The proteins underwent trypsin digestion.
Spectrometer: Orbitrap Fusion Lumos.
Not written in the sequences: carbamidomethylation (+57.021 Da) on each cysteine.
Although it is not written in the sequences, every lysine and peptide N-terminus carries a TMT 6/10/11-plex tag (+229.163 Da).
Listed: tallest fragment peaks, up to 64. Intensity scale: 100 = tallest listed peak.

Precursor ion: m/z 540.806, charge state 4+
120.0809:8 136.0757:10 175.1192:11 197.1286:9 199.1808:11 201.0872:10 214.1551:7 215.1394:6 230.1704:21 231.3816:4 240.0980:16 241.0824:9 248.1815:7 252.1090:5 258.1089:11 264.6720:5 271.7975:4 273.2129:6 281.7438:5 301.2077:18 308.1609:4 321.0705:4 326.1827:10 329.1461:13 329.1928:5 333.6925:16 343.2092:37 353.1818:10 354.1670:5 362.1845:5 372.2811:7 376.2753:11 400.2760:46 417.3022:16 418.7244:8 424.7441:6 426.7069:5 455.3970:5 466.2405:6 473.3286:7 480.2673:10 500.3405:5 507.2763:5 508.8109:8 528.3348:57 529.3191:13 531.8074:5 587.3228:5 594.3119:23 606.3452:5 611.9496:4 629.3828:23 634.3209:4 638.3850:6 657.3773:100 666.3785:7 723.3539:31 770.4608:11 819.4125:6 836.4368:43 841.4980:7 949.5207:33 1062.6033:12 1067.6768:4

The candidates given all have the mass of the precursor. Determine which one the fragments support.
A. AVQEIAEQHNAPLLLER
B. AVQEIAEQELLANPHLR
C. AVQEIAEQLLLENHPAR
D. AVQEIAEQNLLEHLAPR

C, which is AVQEIAEQLLLENHPAR. Ion matches (b and y): 9 for A, 9 for B, 17 for C and 10 for D.

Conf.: 99%
Peak annotations: 175.1192 y1, 343.2092 y3, 480.2673 y4, 594.3119 y5, 723.3539 y6, 362.1845 y6++, 836.4368 y7, 418.7244 y7++, 949.5207 y8, 1062.6033 y9, 531.8074 y9++, 301.2077 b1, 400.2760 b2, 528.3348 b3, 657.3773 b4, 770.4608 b5, 841.4980 b6, 326.1827 y3-NH3, 819.4125 y7-NH3, 587.3228 y10-NH3++, 273.2129 a1, 372.2811 a2, 500.3405 a3, 629.3828 a4, 201.0872 int. AE, 240.0980 int. QE-H2O, 252.1090 int. NH, 258.1089 int. QE, 329.1461 int. AEQ, 230.1704 intact tag